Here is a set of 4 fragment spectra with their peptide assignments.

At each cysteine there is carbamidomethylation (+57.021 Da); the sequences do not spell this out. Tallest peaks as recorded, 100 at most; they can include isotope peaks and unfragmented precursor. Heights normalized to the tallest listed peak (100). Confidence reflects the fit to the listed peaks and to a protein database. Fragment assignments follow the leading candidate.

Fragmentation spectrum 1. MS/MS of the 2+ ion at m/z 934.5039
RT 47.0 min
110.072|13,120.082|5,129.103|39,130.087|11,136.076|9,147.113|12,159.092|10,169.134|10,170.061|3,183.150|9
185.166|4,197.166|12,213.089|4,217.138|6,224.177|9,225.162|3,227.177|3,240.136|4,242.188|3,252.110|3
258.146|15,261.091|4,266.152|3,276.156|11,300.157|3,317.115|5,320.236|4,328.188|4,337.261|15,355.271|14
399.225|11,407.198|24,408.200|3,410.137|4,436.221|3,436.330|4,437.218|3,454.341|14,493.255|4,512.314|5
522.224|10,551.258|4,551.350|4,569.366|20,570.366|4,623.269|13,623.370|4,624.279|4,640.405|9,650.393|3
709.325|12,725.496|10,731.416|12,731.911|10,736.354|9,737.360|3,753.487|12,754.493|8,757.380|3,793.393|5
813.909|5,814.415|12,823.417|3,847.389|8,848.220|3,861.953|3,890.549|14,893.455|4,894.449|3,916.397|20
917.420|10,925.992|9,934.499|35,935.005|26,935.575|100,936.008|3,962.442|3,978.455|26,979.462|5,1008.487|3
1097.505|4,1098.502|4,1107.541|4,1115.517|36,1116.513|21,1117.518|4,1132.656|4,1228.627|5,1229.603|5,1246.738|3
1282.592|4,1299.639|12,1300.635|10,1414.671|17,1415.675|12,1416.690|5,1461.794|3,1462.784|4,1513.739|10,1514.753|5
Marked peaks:
y1+ +K: 147.113
y2+ +E: 276.156
y3+ +M: 407.198
y4+ +D: 522.224
y5+ +T: 623.269
y6+ +L: 736.354
y8+ +NQ: 978.455
y9+ +H: 1115.517
y11+ +AI: 1299.639
y12+ +D: 1414.671
y13+ +V: 1513.739
y13++: 757.380
y14++ +L: 813.909
b2+ +KL: 242.188
b3+ +L: 355.271
b4+ +V: 454.341
b5+ +D: 569.366
b6+ +A: 640.405
b7+ +I: 753.487
b8+ +H: 890.549
b10+ +NQ: 1132.656
b11++ +L: 623.370
b13+ +TD: 1461.794
b13++: 731.416
y1-H2O+: 129.103
y1-NH3+: 130.087
y2-H2O+: 258.146
y7-NH3+: 847.389
y9-H2O+: 1097.505
y15-NH3++: 861.953
b2-H2O+: 224.177
b2-NH3+: 225.162
b3-H2O+: 337.261
b4-H2O+: 436.330
b5-H2O+: 551.350
a7+: 725.496
p-NH3++: 925.992
p++: 934.499
int(LL): 227.177
int(HN): 252.110
int(ME): 261.091
int(DAI): 300.157
int(LVD): 328.188
int(LVDA): 399.225
int(DAIH): 437.218
int(IHNQ): 493.255
Imm-H: 110.072
y3+ isotope: 408.200
b5+ isotope: 570.366
b13++ isotope: 731.911
y6+ isotope: 737.360
b7+ isotope: 754.493
p++ isotope: 935.005
y8+ isotope: 979.462
y9-H2O+ isotope: 1098.502
y9+ isotope: 1116.513
y9+ 2nd isotope: 1117.518
y11+ isotope: 1300.635
y12+ isotope: 1415.675
y12+ 2nd isotope: 1416.690
y13+ isotope: 1514.753
Candidate: KLLVDAIHNQLTDMEK
Confidence: high, 99%
Protein match: Ufm1-specific protease 2 (UFSP2, Q9NUQ7)

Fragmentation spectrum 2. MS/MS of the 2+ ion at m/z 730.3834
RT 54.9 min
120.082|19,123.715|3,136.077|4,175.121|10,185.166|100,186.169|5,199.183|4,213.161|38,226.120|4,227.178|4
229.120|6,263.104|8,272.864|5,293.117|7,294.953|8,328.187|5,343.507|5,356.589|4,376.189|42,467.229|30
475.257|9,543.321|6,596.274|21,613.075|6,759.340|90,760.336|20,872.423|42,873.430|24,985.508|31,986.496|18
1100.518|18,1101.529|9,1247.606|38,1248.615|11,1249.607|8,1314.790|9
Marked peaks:
y1+ +R: 175.121
y3+ +YE: 467.229
y4+ +E: 596.274
y5+ +Y: 759.340
y6+ +I: 872.423
y7+ +L: 985.508
y9+ +FD: 1247.606
b2+ +VI: 213.161
b4+ +FD: 475.257
a2+: 185.166
int(LI-CO): 199.183
int(LI): 227.178
int(DL): 229.120
int(FD): 263.104
int(YE): 293.117
int(IFD): 376.189
Imm-F: 120.082
Imm-Y: 136.077
a2+ isotope: 186.169
y6+ isotope: 873.430
y9+ isotope: 1248.615
Candidate: VIFDLIYEYER
Confidence: high, 99%
Protein match: Ankyrin repeat domain-containing protein 36A (ANKRD36, A6QL64)

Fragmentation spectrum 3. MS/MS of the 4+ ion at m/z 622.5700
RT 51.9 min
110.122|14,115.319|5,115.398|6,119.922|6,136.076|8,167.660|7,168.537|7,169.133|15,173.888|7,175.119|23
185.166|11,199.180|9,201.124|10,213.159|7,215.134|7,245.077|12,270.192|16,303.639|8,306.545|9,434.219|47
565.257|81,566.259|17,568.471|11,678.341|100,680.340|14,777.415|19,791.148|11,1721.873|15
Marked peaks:
y1+ +R: 175.119
y3+ +MQ: 434.219
y4+ +M: 565.257
y5+ +L: 678.341
y6+ +V: 777.415
b2+ +RI: 270.192
int(LV-CO): 185.166
int(LV): 213.159
int(ED): 245.077
Imm-Y: 136.076
y4+ isotope: 566.259
Candidate: RIPIHNEDITYDELVLMMQR isolated at M+1
Confidence: fairly high, 90%
Protein match: Protein TFG (TFG, Q92734)

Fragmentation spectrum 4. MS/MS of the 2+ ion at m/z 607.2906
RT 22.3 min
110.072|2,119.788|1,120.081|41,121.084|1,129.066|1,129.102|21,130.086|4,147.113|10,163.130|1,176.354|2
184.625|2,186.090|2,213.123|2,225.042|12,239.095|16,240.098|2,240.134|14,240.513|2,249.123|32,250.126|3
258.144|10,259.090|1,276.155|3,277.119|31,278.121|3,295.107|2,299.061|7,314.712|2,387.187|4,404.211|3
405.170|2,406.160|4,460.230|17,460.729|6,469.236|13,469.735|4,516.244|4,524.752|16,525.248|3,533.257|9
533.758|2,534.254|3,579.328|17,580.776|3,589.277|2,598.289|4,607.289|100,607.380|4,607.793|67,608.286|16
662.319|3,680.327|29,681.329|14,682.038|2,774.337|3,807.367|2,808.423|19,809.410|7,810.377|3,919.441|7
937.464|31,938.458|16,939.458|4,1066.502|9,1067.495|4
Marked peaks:
y1+ +K: 147.113
y2+ +E: 276.155
y3+ +Q: 404.211
y4+ +E: 533.257
y5+ +F: 680.327
y6+ +K: 808.423
y7+ +E: 937.464
y7++: 469.236
y8+ +E: 1066.502
b2+ +FE: 277.119
b3+ +E: 406.160
b6+ +KFE: 810.377
y1-H2O+: 129.102
y1-NH3+: 130.086
y2-H2O+: 258.144
y3-NH3+: 387.187
y5-H2O+: 662.319
y7-H2O+: 919.441
y7-H2O++: 460.230
y8-H2O++: 524.752
y8-NH3++: 525.248
b4-H2O+: 516.244
a2+: 249.123
p-H2O++: 598.289
p++: 607.289
int(EEKF): 534.254
Imm-F: 120.081
Imm-F isotope: 121.084
a2+ isotope: 250.126
b2+ isotope: 278.121
y7-H2O++ isotope: 460.729
y7++ isotope: 469.735
p++ isotope: 607.793
y5+ isotope: 681.329
Candidate: FEEKFEQEK
Confidence: high, 99%
Protein match: Protein FAM13C (FAM13C, Q8NE31)

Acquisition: Derived from Homo sapiens. The digestion used trypsin. Tandem mass spectra were obtained by HCD.